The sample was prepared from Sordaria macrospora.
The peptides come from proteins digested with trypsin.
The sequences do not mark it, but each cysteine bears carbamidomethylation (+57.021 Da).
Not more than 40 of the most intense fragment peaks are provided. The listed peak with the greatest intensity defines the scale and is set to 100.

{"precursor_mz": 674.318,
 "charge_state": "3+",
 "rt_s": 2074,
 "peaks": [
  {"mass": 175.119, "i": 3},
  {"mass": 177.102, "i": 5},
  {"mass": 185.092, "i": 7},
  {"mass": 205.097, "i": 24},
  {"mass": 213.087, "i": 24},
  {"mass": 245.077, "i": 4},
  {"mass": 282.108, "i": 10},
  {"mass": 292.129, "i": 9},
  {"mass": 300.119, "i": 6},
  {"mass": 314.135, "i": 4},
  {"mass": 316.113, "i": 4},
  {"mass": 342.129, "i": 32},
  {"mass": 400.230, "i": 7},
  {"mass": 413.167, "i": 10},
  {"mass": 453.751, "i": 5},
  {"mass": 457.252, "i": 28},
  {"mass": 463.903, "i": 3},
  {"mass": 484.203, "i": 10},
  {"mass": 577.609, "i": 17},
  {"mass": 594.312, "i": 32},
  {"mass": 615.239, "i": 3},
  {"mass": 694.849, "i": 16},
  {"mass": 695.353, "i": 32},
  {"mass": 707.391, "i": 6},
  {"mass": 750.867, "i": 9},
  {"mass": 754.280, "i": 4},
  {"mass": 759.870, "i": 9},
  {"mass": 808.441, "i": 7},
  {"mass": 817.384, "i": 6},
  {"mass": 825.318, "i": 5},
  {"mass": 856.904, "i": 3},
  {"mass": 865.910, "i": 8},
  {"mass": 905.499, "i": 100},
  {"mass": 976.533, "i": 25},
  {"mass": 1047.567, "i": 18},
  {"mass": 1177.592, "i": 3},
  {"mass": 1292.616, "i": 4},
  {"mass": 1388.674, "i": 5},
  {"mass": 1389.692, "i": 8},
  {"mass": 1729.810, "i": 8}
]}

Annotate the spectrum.
175.12 y1, 400.23 y3, 457.25 y4, 594.31 y5, 707.39 y6, 808.44 y7, 905.50 y8, 976.53 y9, 1047.57 y10, 694.85 y13^2+, 1729.81 y16, 205.10 b2, 292.13 b3, 856.90 y16-NH3^2+, 615.24 b6-H2O, 177.10 a2, 185.09 internal SP, 213.09 internal PD, 245.08 internal DE, 282.11 internal SPD-H2O, 300.12 internal SPD, 316.11 internal DEA, 342.13 internal PDE, 413.17 internal PDEA, 484.20 internal PDEAA

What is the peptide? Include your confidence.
{"FGSPDEPDEAAPTLHGPQR": "confident"}

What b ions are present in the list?
b2 and b3.

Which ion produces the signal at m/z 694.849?
m/z 694.849 represents y13^2+, namely the last 13 residues (PDEAAPTLHGPQR), charge 2+.

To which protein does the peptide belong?
CNH domain-containing protein (SMACR_02300, A0A8S9A1D7), residues 716 to 734.

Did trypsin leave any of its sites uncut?
Zero missed sites.